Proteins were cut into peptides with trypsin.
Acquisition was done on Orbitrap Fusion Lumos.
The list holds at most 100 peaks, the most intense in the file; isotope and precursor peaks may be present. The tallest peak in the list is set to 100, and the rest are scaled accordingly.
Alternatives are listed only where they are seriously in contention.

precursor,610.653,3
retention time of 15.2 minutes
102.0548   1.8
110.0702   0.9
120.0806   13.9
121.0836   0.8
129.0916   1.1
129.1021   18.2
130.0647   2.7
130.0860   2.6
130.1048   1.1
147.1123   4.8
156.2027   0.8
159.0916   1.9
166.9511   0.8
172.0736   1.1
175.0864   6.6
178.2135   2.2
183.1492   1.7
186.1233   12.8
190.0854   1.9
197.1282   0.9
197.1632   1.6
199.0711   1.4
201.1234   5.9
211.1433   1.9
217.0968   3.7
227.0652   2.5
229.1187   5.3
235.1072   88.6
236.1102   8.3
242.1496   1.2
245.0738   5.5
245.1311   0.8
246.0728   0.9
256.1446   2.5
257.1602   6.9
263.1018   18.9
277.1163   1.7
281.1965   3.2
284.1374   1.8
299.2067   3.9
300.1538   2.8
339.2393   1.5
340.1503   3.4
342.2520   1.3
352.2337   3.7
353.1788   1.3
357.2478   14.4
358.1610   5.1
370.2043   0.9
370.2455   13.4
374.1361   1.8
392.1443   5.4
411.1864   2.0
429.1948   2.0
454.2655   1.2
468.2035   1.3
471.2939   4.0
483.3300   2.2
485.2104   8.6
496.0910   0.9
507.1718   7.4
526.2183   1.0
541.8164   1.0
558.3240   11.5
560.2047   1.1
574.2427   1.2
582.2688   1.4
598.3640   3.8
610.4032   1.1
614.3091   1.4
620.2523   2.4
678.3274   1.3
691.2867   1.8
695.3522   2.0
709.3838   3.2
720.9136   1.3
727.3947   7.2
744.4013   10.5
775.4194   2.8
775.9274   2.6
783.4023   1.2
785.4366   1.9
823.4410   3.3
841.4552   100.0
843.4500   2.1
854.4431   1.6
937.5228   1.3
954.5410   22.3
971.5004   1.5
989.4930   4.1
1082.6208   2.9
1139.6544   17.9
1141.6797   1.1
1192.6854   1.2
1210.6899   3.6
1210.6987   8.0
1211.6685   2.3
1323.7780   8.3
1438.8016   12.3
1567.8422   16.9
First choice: DFEDLAGKLPWSNPLK
Confidence: near certain
Modifications: none | Formula: C85H128N20O25 | Calculated monoisotopic mass: 1828.9359 Da | Matched intensity: 86% | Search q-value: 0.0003 | Neutral mass: 1828.937 Da
Matched peaks:
| m/z | ion |
|---|---|
| 102.0548 | E immonium |
| 120.0806 | F immonium |
| 121.0836 | F immonium isotope |
| 129.1021 | y1-H2O |
| 130.0860 | y1-NH3 |
| 130.1048 | y1-H2O isotope |
| 147.1123 | y1 |
| 159.0916 | W immonium |
| 183.1492 | int(LP-CO) |
| 186.1233 | int(GK) |
| 201.1234 | int(DL-CO) |
| 211.1433 | int(LP) |
| 227.0652 | int(ED-H2O) |
| 229.1187 | int(DL) |
| 235.1072 | a2 |
| 236.1102 | a2 isotope |
| 242.1496 | int(LAG) |
| 245.0738 | int(ED) |
| 256.1446 | int(PW-CO) |
| 257.1602 | int(AGK) |
| 263.1018 | b2 |
| 277.1163 | int(FE) |
| 284.1374 | int(PW) |
| 299.2067 | int(GKL) |
| 300.1538 | int(DLA) |
| 339.2393 | y3-H2O |
| 340.1503 | int(EDL-H2O) |
| 357.2478 | y3 |
| 358.1610 | int(EDL) |
| 370.2455 | int(LAGK) |
| 374.1361 | b3-H2O |
| 392.1443 | b3 |
| 429.1948 | int(EDLA) |
| 454.2655 | y4-NH3 |
| 471.2939 | y4 |
| 485.2104 | int(PWSN) |
| 507.1718 | b4 |
| 541.8164 | y9++ |
| 558.3240 | y5 |
| 582.2688 | int(PWSNP) |
| 620.2523 | b5 |
| 691.2867 | b6 |
| 695.3522 | int(PWSNPL) |
| 744.4013 | y6 |
| 775.4194 | y14-H2O++ |
| 775.9274 | y14-H2O++ isotope |
| 823.4410 | y7-H2O |
| 841.4552 | y7 |
| 937.5228 | y8-NH3 |
| 954.5410 | y8 |
| 989.4930 | b9 |
| 1082.6208 | y9 |
| 1139.6544 | y10 |
| 1192.6854 | y11-H2O |
| 1210.6899 | y11 |
| 1323.7780 | y12 |
| 1438.8016 | y13 |
| 1567.8422 | y14 |